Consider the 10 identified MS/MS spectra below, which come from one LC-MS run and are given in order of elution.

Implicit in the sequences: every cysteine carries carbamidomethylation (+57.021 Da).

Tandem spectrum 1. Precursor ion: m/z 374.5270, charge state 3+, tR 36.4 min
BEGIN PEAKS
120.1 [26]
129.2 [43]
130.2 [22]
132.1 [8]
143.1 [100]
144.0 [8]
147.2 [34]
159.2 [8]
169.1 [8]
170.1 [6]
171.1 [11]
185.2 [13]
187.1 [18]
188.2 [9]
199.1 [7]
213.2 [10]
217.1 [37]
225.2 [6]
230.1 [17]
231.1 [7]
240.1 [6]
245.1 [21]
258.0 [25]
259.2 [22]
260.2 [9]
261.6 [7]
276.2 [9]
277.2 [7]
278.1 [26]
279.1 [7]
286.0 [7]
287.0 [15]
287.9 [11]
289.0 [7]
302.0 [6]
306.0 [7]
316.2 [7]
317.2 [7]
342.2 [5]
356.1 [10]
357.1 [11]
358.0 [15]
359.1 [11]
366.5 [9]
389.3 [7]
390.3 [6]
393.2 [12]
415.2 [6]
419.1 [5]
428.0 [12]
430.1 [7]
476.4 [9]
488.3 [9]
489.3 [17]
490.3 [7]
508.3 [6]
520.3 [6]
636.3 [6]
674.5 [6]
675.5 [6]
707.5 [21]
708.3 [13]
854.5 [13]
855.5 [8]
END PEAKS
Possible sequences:
* GLPFAKDDMK, 99%
Intensity explained: 42%; Order not fixed by the main ion series: G1-L2
Fragment annotation: 147.2 (y1); 278.1 (y2); 393.2 (y3); 508.3 (y4); 636.3 (y5); 213.2 (y5+++); 707.5 (y6); 854.5 (y7); 428.0 (y7++); 476.4 (y8++); 171.1 (b2); 415.2 (b4); 488.3 (b9++); 129.2 (y1-H2O); 143.1 (a2); 240.1 (a3); 120.1 (immonium F); 855.5 (y7 isotope)

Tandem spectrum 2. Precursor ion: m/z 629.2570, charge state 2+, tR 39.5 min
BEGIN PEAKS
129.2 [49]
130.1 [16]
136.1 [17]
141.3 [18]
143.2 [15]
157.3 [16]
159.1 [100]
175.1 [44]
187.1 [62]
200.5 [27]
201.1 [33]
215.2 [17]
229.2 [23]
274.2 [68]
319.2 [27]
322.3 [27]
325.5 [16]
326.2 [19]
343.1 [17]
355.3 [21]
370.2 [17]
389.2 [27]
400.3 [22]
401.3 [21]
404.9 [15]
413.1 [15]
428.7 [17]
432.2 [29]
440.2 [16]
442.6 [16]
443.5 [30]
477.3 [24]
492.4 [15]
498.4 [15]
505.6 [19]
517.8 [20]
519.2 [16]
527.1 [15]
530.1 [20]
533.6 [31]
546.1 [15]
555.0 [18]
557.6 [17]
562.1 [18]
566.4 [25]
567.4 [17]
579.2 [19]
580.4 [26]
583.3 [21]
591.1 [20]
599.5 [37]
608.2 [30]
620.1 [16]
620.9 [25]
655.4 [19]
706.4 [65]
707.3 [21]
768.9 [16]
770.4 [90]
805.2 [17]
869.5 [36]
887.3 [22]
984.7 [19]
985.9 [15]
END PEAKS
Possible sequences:
* DASDVDDM[Oxidation]AFR, 99%
Intensity explained: 29%; Order not fixed by the main ion series: D1-A2, D7-A9
Fragment annotation: 175.1 (y1); 322.3 (y2); 655.4 (y5); 770.4 (y6); 869.5 (y7); 187.1 (b2); 274.2 (b3); 389.2 (b4); 157.3 (y1-H2O); 159.1 (a2)

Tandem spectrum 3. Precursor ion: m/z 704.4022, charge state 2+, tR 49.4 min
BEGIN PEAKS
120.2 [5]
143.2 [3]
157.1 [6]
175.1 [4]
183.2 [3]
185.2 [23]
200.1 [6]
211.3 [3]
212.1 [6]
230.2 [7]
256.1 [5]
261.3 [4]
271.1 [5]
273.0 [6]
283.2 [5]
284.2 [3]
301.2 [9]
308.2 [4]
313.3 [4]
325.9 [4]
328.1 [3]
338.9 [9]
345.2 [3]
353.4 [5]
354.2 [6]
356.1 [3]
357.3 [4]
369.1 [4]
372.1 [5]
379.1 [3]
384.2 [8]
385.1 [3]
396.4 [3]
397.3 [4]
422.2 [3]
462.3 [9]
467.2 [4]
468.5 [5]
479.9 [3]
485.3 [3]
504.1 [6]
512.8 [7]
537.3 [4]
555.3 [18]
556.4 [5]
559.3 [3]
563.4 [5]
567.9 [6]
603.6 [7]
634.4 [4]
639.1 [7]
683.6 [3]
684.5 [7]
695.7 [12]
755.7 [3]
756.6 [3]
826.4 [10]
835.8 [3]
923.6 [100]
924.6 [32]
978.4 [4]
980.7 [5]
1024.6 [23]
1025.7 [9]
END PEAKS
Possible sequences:
* IAAQTPAAEPIGLR, 99%
Intensity explained: 55%; Order not fixed by the main ion series: I1-A2, A3-Q4, P10-I11, G12-R14
Fragment annotation: 345.2 (y3); 555.3 (y5); 684.5 (y6); 826.4 (y8); 923.6 (y9); 462.3 (y9++); 1024.6 (y10); 512.8 (y10++); 185.2 (b2); 384.2 (b4); 485.3 (b5); 695.7 (parent-H2O++); 556.4 (y5 isotope); 924.6 (y9 isotope); 1025.7 (y10 isotope)

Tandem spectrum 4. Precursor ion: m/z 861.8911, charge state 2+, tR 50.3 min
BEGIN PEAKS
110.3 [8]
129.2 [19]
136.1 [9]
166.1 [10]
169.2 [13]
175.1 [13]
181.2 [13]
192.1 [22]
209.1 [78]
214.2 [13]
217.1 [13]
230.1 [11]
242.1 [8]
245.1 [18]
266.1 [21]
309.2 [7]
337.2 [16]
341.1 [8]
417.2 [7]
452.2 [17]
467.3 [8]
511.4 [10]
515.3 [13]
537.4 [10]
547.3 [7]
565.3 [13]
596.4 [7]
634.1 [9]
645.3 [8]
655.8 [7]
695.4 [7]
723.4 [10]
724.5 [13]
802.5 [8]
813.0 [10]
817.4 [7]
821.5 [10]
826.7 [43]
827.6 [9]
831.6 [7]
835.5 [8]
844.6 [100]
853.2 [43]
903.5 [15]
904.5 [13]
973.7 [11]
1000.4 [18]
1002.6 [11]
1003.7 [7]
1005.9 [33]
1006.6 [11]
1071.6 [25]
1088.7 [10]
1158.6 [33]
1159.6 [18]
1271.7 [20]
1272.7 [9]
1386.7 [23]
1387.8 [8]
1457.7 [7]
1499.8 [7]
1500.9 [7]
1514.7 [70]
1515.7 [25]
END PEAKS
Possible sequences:
* AHGADLSAFEQEYER, 99%
Intensity explained: 55%; Order not fixed by the main ion series: F9-E10, Y13-E14
Fragment annotation: 175.1 (y1); 467.3 (y3); 596.4 (y4); 724.5 (y5); 1000.4 (y7); 1071.6 (y8); 1158.6 (y9); 1271.7 (y10); 1386.7 (y11); 1457.7 (y12); 1514.7 (y13); 826.7 (y14++); 209.1 (b2); 266.1 (b3); 337.2 (b4); 452.2 (b5); 565.3 (b6); 723.4 (b8); 817.4 (y14-H2O++); 547.3 (b6-H2O); 181.2 (a2); 309.2 (a4); 695.4 (a8); 853.2 (parent-H2O++); 110.3 (immonium H); 136.1 (immonium Y); 1159.6 (y9 isotope); 1272.7 (y10 isotope); 1387.8 (y11 isotope); 1515.7 (y13 isotope)

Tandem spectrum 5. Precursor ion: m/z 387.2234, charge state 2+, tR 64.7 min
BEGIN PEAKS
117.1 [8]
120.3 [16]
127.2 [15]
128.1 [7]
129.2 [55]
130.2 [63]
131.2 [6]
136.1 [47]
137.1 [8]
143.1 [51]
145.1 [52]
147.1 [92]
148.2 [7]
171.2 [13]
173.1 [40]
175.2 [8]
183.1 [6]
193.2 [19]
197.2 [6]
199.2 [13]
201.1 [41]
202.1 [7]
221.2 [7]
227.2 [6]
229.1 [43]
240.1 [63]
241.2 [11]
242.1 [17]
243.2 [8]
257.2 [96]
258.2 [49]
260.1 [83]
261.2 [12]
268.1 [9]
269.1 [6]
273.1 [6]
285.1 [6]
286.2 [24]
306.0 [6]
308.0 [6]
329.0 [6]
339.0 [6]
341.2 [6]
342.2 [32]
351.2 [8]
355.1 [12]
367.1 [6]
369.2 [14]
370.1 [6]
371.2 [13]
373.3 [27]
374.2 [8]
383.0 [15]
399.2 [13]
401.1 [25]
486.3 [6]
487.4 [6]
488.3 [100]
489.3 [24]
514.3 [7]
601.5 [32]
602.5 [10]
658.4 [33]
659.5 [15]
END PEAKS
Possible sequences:
* DGLDILK, 99%
Intensity explained: 44%; Order not fixed by the main ion series: none
Fragment annotation: 147.1 (y1); 260.1 (y2); 373.3 (y3); 488.3 (y4); 601.5 (y5); 658.4 (y6); 173.1 (b2); 286.2 (b3); 401.1 (b4); 514.3 (b5); 129.2 (y1-H2O); 268.1 (b3-H2O); 145.1 (a2); 486.3 (a5); 374.2 (y3 isotope); 489.3 (y4 isotope); 602.5 (y5 isotope); 659.5 (y6 isotope)

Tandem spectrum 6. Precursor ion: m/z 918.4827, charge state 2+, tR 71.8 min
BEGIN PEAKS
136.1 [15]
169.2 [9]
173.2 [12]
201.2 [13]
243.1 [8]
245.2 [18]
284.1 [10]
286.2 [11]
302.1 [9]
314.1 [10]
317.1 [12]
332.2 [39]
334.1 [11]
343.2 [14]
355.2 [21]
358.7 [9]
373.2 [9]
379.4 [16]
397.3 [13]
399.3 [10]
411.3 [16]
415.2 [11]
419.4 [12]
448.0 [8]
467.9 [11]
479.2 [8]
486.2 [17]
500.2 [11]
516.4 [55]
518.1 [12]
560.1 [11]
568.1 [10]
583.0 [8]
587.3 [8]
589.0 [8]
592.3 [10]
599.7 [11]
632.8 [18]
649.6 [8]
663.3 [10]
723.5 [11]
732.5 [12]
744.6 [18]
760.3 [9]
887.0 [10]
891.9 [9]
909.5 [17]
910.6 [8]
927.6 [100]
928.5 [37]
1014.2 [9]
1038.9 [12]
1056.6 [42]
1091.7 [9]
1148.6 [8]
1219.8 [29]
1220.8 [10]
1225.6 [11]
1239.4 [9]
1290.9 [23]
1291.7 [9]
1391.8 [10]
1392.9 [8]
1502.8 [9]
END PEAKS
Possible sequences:
* LMSLTAYEPSGAVALNAK, 90%
Intensity explained: 38%; Order not fixed by the main ion series: L1-M2, S3-A6, P9-V13, A14-K18
Fragment annotation: 516.4 (y5); 927.6 (y10); 1056.6 (y11); 1219.8 (y12); 245.2 (b2); 201.2 (y2-NH3); 332.2 (y3 or b3); 1391.8 (y14 or b14); 136.1 (immonium Y); 928.5 (y10 isotope); 1220.8 (y12 isotope)

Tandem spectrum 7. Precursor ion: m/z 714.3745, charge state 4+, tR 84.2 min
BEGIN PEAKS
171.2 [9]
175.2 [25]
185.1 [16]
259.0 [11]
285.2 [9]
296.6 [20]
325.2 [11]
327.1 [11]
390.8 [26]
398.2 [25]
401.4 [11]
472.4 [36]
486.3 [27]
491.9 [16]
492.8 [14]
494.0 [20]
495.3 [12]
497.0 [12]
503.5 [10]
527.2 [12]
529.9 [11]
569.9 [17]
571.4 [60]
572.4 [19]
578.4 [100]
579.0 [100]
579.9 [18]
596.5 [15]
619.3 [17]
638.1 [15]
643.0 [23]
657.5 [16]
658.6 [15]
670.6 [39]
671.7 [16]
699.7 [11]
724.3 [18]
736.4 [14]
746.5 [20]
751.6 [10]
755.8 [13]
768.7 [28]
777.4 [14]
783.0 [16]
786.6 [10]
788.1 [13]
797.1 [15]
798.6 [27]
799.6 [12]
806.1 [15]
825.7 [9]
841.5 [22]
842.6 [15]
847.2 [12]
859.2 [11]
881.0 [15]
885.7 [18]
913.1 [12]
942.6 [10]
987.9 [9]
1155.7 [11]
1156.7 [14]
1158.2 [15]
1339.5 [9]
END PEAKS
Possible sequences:
* GLHDYTVVTGTGTPDGGAPPYQVVALLR, 99%
Intensity explained: 40%; Order not fixed by the main ion series: G1-L2, H3-V8, G10-A18, P20-Y21
Fragment annotation: 175.2 (y1); 401.4 (y3); 472.4 (y4); 571.4 (y5); 670.6 (y6); 798.6 (y7); 529.9 (y9++); 1155.7 (y10); 578.4 (y10++); 171.2 (b2); 885.7 (b8); 494.0 (b9++); 847.2 (y17-H2O++); 806.1 (b17-H2O++); 841.5 (b18-H2O++); 777.4 (b16-H2O++ or y15++); 786.6 (b16++ or b7); 572.4 (y5 isotope); 671.7 (y6 isotope); 799.6 (y7 isotope)

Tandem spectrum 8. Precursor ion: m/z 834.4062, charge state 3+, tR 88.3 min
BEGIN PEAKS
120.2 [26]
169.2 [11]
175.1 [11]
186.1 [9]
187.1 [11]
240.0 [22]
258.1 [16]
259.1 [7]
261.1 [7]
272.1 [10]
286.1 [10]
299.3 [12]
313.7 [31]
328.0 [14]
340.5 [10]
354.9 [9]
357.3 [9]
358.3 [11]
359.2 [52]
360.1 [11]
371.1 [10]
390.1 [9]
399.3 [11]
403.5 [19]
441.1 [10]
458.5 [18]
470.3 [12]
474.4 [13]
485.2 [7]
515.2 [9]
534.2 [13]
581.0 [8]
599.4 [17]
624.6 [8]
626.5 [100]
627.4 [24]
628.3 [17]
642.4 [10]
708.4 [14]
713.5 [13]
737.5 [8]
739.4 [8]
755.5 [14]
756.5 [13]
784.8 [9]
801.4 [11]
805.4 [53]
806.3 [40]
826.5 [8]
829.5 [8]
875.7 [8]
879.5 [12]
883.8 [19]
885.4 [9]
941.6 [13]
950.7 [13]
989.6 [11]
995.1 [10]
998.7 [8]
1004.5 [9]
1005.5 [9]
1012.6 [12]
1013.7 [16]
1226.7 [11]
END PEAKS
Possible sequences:
* ADVLAMEEAGIVIGQAQPMSDAER, 90%
Intensity explained: 18%; Order not fixed by the main ion series: A1-D2, M6-Q15, M19-E23
Fragment annotation: 175.1 (y1); 708.4 (y6); 354.9 (y6++); 805.4 (y7); 1004.5 (y9); 187.1 (b2); 286.1 (b3); 399.3 (b4); 470.3 (b5); 784.8 (b16++); 357.3 (y3-H2O); 258.1 (a3)

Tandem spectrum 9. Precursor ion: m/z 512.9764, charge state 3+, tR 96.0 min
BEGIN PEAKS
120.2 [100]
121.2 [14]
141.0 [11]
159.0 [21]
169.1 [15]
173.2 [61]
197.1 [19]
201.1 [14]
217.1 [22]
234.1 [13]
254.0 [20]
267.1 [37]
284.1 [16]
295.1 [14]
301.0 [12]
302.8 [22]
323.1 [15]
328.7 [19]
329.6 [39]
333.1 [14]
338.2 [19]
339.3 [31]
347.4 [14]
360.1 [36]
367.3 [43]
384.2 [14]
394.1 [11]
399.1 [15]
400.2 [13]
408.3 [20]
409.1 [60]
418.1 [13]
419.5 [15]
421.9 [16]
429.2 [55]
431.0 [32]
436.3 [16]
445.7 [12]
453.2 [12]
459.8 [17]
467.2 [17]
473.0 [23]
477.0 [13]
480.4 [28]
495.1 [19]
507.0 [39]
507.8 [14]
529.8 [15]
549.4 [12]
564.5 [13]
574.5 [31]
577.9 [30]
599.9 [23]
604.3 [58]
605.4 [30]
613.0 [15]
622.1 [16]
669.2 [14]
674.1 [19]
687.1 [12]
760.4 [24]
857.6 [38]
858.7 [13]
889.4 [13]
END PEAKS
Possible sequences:
* SIPVGLLPWGVAISK, 99%
Intensity explained: 24%; Order not fixed by the main ion series: S1-I2, P3-L7, G10-A12, S14-K15
Fragment annotation: 234.1 (y2); 347.4 (y3); 574.5 (y6); 760.4 (y7); 857.6 (y8); 429.2 (y8++); 669.2 (y13++); 201.1 (b2); 436.3 (b5-H2O); 549.4 (b6-H2O); 173.2 (a2); 507.0 (parent-H2O+++); 159.0 (immonium W); 858.7 (y8 isotope)

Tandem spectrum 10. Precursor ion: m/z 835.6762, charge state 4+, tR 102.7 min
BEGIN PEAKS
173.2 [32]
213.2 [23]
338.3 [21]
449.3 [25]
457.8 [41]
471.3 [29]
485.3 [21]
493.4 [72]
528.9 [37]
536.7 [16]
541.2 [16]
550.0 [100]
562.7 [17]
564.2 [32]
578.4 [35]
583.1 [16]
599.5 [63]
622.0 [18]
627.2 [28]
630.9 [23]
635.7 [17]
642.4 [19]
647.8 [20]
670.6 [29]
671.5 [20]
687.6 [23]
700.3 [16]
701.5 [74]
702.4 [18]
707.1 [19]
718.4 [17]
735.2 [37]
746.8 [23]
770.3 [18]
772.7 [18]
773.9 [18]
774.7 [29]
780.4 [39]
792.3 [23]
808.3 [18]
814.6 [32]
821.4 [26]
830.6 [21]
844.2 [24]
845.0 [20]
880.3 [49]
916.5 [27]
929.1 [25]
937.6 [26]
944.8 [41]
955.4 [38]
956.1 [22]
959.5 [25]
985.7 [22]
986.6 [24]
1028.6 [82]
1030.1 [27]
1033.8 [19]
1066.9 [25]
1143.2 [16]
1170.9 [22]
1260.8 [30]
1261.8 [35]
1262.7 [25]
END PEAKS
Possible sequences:
* AEGRFPNAAALVAALEAEGGALPSDFIPEHYR, 99%
Intensity explained: 40%; Order not fixed by the main ion series: A1-G3, R4-N7, A17-A21, P23-F26, P28-H30, Y31-R32
Fragment annotation: 338.3 (y2); 701.5 (y5); 814.6 (y6); 1260.8 (y10); 687.6 (y11++); 880.3 (y16++); 944.8 (y17++); 1028.6 (y29+++); 772.7 (b7); 457.8 (b9++); 985.7 (b10); 493.4 (b10++); 550.0 (b11++); 599.5 (b12++); 670.6 (b14++); 173.2 (a2); 702.4 (y5 isotope)

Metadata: The origin of the sample is Methylorubrum extorquens PA1. The sample: strain: PA1; material: bacterial cells. Digestion protease: trypsin. Instrument: Orbitrap Fusion, HCD. Fragment m/z values are accurate only to about 0.5.